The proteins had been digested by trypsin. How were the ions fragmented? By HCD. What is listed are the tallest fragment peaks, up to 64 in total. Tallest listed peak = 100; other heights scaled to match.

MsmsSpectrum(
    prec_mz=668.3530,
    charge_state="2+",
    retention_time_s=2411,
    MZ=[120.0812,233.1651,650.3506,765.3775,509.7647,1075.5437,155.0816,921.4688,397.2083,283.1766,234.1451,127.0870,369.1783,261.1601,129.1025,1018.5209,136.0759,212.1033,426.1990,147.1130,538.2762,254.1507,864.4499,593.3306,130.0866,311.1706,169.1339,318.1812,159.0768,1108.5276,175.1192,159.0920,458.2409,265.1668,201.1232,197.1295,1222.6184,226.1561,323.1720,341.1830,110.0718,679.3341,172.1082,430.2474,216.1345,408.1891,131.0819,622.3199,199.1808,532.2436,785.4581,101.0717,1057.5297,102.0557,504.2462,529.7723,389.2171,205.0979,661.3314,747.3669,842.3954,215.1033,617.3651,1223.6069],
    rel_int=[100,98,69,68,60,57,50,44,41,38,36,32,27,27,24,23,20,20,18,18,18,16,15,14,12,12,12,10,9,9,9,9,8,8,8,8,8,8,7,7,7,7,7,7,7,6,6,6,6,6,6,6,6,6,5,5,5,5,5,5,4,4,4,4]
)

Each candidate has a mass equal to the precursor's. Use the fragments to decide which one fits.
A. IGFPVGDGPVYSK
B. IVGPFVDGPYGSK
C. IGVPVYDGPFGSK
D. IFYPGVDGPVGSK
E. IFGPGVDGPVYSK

Choice E (IFGPGVDGPVYSK). Ion matches (b and y): 11 for A, 3 for B, 3 for C, 6 for D and 15 for E.

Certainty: very high, 99%
Ions assigned: 120.0812 imm(F) | 127.0870 internal GP-28 | 129.1025 y1-18 | 130.0866 y1-17 | 136.0759 imm(Y) | 147.1130 y1 | 155.0816 internal GP | 169.1339 internal PV-28 | 197.1295 internal PV | 205.0979 internal FG | 212.1033 internal GPG | 215.1033 internal VD | 216.1345 y2-18 | 233.1651 a2 | 234.1451 y2 | 254.1507 internal PGV | 261.1601 b2 | 311.1706 internal GPGV | 318.1812 b3 | 369.1783 internal PGVD | 397.2083 y3 | 426.1990 internal PGVDG | 509.7647 y10^2 | 538.2762 y11^2 | 593.3306 y5 | 650.3506 y6 | 747.3669 y7-18 | 765.3775 y7 | 864.4499 y8 | 921.4688 y9 | 1018.5209 y10 | 1057.5297 y11-18 | 1075.5437 y11 | 1222.6184 y12